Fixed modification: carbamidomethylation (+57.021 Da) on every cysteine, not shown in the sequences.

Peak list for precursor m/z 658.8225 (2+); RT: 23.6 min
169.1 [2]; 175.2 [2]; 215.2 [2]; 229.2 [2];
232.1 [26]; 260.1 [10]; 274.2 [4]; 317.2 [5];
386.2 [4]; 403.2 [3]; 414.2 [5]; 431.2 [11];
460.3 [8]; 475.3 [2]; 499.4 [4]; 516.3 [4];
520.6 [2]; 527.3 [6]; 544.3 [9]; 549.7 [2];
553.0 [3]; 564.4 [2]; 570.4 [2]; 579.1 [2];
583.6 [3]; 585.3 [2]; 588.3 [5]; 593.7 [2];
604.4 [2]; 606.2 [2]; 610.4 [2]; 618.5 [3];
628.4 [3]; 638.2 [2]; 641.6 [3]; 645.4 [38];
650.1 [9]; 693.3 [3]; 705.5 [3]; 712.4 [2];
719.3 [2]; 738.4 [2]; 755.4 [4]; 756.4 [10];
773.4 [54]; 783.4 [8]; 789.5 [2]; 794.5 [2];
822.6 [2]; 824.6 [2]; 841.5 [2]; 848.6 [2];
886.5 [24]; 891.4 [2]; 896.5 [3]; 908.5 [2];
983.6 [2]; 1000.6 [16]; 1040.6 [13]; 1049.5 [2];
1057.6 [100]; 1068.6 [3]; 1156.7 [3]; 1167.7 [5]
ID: CVGNIQGQGEVR (prob. 0.99)
Modified residues: only the fixed ones
Formula: C52H89N19O19S
Theoretical neutral mass: 1315.6303 Da
Mass error: +0.1 ppm
Matched intensity: 80%
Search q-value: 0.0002
Observed mass: 1315.630 Da
Residues whose order the peaks leave open: G9-E10
Peak identities: y1 at 175.2, a2 at 232.1, b2 at 260.1, y2 at 274.2, b3 at 317.2, y3-NH3 at 386.2, b4-NH3 at 414.2, b4 at 431.2, y4 at 460.3, a5 at 516.3, b5-NH3 at 527.3, b5 at 544.3, y5 at 588.3, y6-NH3 at 628.4, y6 at 645.4, prec-H2O 2+ at 650.1, y7-H2O at 755.4, y7-NH3 at 756.4, y7 at 773.4, y8 at 886.5, b9-H2O at 896.5, y9 at 1000.6, y10-NH3 at 1040.6, y10 at 1057.6, y11 at 1156.7

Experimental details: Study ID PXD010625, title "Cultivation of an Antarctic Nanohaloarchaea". Experimental condition: run type: fraction series; organism: Candidatus Nanohaloarchaeum antarcticus with Halorubrum lacusprofundi (enrichment co-culture); material: cells (whole cell protein extract); extract: SDS-PAGE gel slice, in-gel trypsin digest; fraction: gel slice 95-175 kDa. Peptides were generated by digestion with trypsin. Note that the instrument was Orbitrap Fusion Lumos. The fragment scans are low resolution (about ±0.5 m/z).